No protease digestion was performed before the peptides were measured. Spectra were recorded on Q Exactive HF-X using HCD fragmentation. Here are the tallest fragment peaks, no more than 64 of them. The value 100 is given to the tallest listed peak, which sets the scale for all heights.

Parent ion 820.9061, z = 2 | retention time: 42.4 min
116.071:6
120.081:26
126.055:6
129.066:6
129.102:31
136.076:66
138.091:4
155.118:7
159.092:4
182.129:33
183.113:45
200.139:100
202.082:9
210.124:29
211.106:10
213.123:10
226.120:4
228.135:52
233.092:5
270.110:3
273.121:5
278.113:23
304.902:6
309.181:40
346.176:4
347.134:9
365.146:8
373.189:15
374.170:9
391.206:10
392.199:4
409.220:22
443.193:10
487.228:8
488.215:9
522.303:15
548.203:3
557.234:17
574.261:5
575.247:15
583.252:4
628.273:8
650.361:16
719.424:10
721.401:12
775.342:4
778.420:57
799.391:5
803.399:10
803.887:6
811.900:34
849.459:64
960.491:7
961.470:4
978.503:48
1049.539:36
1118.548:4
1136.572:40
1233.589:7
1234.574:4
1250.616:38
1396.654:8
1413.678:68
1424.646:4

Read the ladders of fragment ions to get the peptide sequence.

The 2+ precursor ion, m/z 820.9061, has neutral mass 1639.798 Da.

We read the y series from the C-terminus, starting from water plus a proton (19.018):
y? 409.220: +390.202 = residues left unassigned
y? 522.303: +113.083 = L/I
y? 650.361: +128.058 = Q
y? 721.401: +71.040 = A
y? 778.420: +57.019 = G
y? 849.459: +71.039 = A
y? 978.503: +129.044 = E
y? 1049.539: +71.036 = A
y? 1136.572: +87.033 = S
y? 1250.616: +114.044 = N
y? 1413.678: +163.062 = Y
What is left from the last y ion to MH+: 227.13 = a mass that would fit A + R, or L/I + N, or Q + V

Together the steps give <227.13>YNSAEAGAQL<390.202>, with each open stretch written as its mass. Any L could be I.

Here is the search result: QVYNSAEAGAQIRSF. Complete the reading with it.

227.13: QV, 227.127 by calculation
390.202: RSF, 390.202 by calculation
The peptide's calculated mass is 1639.795 Da.

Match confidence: confident
Fragment annotation:
409.220: y3
522.303: y4
650.361: y5
721.401: y6
778.420: y7
849.459: y8
978.503: y9
1049.539: y10
1136.572: y11
1250.616: y12
1413.678: y13
228.135: b2
391.206: y3-H2O
960.491: y9-H2O
961.470: y9-NH3
1233.589: y12-NH3
1396.654: y13-NH3
210.124: b2-H2O
211.106: b2-NH3
373.189: b3-H2O
374.170: b3-NH3
487.228: b4-H2O
488.215: b4-NH3
574.261: b5-H2O
575.247: b5-NH3
200.139: a2
811.900: precursor-H2O(2+)
129.066: AG internal
202.082: NS internal
273.121: NSA internal
278.113: YN internal
347.134: YNS-H2O internal
365.146: YNS internal
120.081: imm. F
136.076: imm. Y